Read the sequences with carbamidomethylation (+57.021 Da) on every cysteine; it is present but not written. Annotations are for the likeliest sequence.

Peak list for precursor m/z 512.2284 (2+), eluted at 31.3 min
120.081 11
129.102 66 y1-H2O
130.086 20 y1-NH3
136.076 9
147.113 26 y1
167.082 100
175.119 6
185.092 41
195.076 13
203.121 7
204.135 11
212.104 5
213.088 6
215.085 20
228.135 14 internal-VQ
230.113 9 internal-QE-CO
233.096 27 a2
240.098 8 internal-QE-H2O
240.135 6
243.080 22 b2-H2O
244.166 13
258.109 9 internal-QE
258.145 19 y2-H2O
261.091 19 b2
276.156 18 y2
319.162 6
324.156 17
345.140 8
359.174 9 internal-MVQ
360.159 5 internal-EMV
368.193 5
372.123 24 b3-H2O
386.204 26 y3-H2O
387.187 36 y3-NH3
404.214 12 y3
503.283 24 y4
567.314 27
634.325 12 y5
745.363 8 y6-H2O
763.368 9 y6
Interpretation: EMEMVQEK
Probability correct: 0.99
PTMs: none | Molecular formula: C41H70N10O16S2 | Precursor error: +1.0 ppm | Protein match: Lipoprotein, putative (TDE_0939, Q73P60) | Protein's organism: Treponema denticola | Neutral mass: 1022.442 Da

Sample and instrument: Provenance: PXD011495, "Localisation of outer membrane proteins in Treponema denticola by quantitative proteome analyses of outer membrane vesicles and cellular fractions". This sample is of Treponema denticola ATCC 35405 origin. Sample details: strain: ATCC 35405. Proteins were subjected to digestion with trypsin. Mass spectrometer Q Exactive, fragmentation HCD.